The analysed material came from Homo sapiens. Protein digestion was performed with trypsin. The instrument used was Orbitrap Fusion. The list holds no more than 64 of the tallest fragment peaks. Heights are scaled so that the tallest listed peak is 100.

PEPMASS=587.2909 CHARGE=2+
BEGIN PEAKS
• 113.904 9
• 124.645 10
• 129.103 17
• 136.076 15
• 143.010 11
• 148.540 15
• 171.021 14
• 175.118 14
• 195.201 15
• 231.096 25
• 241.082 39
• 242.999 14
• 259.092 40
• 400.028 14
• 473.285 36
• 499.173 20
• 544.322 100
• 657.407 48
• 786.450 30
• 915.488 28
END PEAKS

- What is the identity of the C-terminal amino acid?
  Arginine, symbol R.

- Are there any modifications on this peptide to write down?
  None.

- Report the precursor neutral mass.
  That works out to 1172.567 Da: (m/z − 1.00728) × 2.

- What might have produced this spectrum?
  EEEEIAAQVR (prob. 99%)

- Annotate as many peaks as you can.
  175.118 (y1); 231.096 (a2); 241.082 (b2-H2O); 259.092 (b2); 473.285 (y4); 499.173 (b4-H2O); 544.322 (y5); 657.407 (y6); 786.450 (y7); 915.488 (y8)

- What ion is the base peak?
  m/z 544.322, ion y5, the last 5 residues (AAQVR), charge 1+.